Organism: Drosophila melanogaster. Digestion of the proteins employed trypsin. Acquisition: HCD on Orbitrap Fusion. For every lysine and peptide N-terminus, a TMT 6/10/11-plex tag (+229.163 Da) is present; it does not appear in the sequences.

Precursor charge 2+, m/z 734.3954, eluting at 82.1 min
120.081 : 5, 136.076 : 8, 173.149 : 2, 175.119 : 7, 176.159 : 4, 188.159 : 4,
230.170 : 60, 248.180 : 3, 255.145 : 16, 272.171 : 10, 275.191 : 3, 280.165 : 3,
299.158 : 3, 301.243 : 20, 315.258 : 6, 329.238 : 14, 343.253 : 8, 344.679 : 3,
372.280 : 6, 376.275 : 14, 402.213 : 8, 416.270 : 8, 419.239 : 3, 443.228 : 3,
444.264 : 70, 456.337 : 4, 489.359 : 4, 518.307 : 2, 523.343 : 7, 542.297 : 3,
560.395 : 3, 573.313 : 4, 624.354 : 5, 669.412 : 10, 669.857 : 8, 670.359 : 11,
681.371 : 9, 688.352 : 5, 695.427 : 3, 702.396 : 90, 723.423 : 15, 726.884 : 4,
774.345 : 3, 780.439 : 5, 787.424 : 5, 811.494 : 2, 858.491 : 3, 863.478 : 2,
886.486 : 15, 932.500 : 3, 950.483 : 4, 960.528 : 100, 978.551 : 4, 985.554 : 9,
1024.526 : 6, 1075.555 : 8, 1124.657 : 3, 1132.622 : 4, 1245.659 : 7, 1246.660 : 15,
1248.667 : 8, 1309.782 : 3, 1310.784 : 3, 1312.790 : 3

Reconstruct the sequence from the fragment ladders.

Neutral mass 1466.776 Da (precursor m/z 734.3954, 2+).

y fragments, read from the C-terminus, starting with one water and one proton (19.018):
y1 175.119: +156.101 = R
y2 272.171: +97.052 = P
y3 419.239: +147.068 = F
y4 518.307: +99.068 = V
y5 681.371: +163.064 = Y
y6 780.439: +99.068 = V
y8 1024.526: +244.087 = a gap (could be D + E, or M(+15.99) + P, in either order)
The whole peptide (MH+) lies 443.26 above the last y ion, matching a gap (could be D + V, after taking off the terminal +229.16, in either order)

b ladder (N-terminus first), start = proton (1.007):
b1 329.238: +328.231 = V with the terminal +229.16
b2 444.264: +115.026 = D
b4 688.352: +244.088 = a gap (could be D + E, or M(+15.99) + P, in either order)
b5 787.424: +99.072 = V
b6 950.483: +163.059 = Y

Combined: VD[gap 244.088]VYVFPR. These steps give only the mass of each gap.

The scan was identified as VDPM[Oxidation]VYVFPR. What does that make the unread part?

244.088: PM[Oxidation], 244.088 by calculation
Its calculated mass is 1466.779 Da, and the precursor gives 1466.776.

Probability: 99%
Peak identities: 960.528 is y(8)-CH4SO | 702.396 is precursor-CH4SO^2 | 444.264 is b(2) | 230.170 is cleaved tag | 301.243 is a(1) | 255.145 is y(2)-NH3 | 723.423 is b(5)-CH4SO | 886.486 is b(6)-CH4SO | 329.238 is b(1) | 272.171 is y(2) | 985.554 is b(7)-CH4SO | 681.371 is y(5) | 136.076 is Y immonium | 1075.555 is y(9)-CH4SO | 402.213 is y(3)-NH3 | 416.270 is a(2) | 175.119 is y(1) | 1024.526 is y(8) | 624.354 is b(4)-CH4SO | 688.352 is b(4) | 120.081 is F immonium | 780.439 is y(6) | 787.424 is b(5) | 1132.622 is b(8)-CH4SO | 950.483 is b(6) | 419.239 is y(3) | 518.307 is y(4) | 863.478 is y(7)-CH4SO